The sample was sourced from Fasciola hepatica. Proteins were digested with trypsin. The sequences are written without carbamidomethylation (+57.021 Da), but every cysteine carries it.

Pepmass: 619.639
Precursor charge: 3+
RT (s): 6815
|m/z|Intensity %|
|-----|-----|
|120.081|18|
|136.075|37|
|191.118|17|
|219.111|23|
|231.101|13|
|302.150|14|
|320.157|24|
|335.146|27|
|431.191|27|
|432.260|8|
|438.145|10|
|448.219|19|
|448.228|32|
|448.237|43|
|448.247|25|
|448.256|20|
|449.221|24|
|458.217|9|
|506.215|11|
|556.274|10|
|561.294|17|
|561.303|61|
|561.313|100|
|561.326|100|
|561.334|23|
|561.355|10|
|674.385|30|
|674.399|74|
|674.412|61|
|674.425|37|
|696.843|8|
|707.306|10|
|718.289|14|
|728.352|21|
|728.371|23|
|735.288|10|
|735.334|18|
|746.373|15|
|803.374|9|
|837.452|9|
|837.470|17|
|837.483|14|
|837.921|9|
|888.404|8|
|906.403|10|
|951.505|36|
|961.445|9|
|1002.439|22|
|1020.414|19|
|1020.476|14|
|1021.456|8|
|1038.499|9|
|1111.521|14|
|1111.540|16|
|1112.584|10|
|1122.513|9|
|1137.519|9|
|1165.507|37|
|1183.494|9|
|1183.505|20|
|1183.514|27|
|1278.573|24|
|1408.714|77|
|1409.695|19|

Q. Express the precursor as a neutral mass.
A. 1855.895 Da, which is the difference m/z − 1.00728 multiplied by 3.

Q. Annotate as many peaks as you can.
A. {"y4": 561.313, "y11": 1408.714, "y5": 674.399, "y3": 448.237, "immonium Y": 136.075, "b10-H2O": 1165.507, "y7": 951.505, "y2": 335.146, "b4-H2O": 431.191, "b3": 320.157, "b11-H2O": 1278.573, "b2": 219.111, "b7-H2O": 728.371, "b9-H2O": 1002.439, "b10": 1183.505, "b12": 1409.695, "immonium F": 120.081, "y6": 837.470, "a2": 191.118, "y8": 1111.540, "b7": 746.373, "b3-H2O": 302.150, "b8": 906.403, "y8++": 556.274, "int CNY": 438.145, "b8-H2O": 888.404}

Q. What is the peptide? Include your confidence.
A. AFTEPTVCNYLILCR - secure

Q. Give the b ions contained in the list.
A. b2, b3, b7, b8, b10 and b12.